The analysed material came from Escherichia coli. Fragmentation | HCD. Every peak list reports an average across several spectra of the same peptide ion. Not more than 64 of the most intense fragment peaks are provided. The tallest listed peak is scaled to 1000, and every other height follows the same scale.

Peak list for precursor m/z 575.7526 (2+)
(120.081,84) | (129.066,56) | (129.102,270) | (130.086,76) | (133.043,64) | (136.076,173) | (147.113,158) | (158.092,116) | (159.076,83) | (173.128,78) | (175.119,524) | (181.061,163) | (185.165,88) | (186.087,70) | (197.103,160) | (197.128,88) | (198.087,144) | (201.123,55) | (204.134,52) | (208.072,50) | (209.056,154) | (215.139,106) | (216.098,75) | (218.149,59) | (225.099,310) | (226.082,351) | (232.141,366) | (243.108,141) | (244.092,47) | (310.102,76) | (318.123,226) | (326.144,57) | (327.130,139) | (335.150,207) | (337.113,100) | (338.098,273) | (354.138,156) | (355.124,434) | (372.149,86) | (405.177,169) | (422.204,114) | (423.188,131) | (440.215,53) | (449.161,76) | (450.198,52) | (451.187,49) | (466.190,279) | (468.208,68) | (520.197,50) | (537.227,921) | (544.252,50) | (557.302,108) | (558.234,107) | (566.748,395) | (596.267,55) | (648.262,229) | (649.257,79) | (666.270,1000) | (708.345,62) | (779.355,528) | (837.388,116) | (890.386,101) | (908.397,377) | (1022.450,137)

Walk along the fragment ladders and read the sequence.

Neutral mass 1149.491 Da (precursor m/z 575.7526, 2+).

y series, reading in from the C-terminus, initial value water plus a proton (19.018):
y1 175.119: +156.101 = R
y ion 335.150: +160.031 = a gap that fits C + G (order open)
y ion 466.190: +131.040 = M
y ion 537.227: +71.037 = A
y ion 666.270: +129.043 = E
y ion 779.355: +113.085 = L/I
y ion 908.397: +129.042 = E
Last y ion to whole peptide (MH+): 242.10 = a gap that fits N + Q (order open)

Here is the b series, read from the N-terminus and starting from a proton (1.007):
b2 243.108: +242.101 = a gap that fits N + Q (order open)
b3 372.149: +129.041 = E

Together the steps give (242.101 Da)ELEAM(160.031 Da)R, with each open stretch written as its mass. Any L could be I.

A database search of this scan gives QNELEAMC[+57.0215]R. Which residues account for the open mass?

242.101 Da is QN, whose residues add up to 242.102.
160.031 Da is C[+57.0215], whose residues add up to 160.031.
The peptide's calculated mass is 1149.491 Da.

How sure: very high
Peak annotations: y5 (666.270), y4 (537.227), y6 (779.355), y1 (175.119), b3-NH3 (355.124), parent-H2O^2 (566.748), y7 (908.397), b2-NH3 (226.082), b2-H2O (225.099), y3 (466.190), y5-H2O (648.262), y2-NH3 (318.123), y2 (335.150), b3-H2O (354.138), b2 (243.108), y1-NH3 (158.092), y7-H2O (890.386), b3 (372.149), y5-H2O isotope (649.257), y3-NH3 (449.161), int(NE-CO) (216.098), b4-NH3 (468.208), imm C(cam) (133.043), b5-H2O (596.267), y4-NH3 (520.197), int(NE) (244.092)